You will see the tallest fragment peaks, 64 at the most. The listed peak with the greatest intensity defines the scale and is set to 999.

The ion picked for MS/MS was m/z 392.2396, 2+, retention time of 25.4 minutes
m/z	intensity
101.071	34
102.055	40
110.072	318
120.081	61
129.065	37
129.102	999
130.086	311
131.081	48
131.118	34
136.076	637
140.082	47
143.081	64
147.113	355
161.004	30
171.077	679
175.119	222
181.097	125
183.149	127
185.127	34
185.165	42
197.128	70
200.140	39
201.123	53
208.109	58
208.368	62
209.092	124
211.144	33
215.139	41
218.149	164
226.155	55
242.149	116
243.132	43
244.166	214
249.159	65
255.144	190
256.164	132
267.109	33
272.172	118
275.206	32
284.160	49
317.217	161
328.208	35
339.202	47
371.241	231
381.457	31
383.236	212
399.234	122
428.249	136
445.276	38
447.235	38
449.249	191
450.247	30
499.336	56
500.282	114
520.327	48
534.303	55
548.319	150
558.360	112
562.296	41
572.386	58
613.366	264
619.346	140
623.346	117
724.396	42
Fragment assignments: 147.113 -> y1 +K, 218.149 -> y2 +A, 317.217 -> y3 +V, 445.276 -> y4 +Q, 558.360 -> y5 +L, 328.208 -> y6++ +P, 339.202 -> b3 +QPL, 129.102 -> y1-H2O, 130.086 -> y1-NH3, 200.140 -> y2-H2O, 201.123 -> y2-NH3, 428.249 -> y4-NH3, 208.109 -> b2-H2O, 209.092 -> b2-NH3, 449.249 -> b4-H2O, 548.319 -> b5-H2O, 101.071 -> a1, 383.236 -> precursor-H2O++
Suggested sequence: QPLQVAK
How sure: very high
Modifications: none
Precursor error: -0.5 ppm
Bonds covered: 6 of 6
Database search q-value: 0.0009
Protein: Synaptopodin-2 (SYNPO2, Q9UMS6)
Position in protein: 29-35
Taxon: Homo sapiens

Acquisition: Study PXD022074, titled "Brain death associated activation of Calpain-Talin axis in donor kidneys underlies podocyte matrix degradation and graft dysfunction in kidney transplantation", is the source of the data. Organism of origin: Homo sapiens. Sample conditions: run type: fraction series; material: kidney cortex biopsy, pooled; fraction: gel slice 06. The protease here was trypsin. Instrument for these spectra: Q Exactive HF.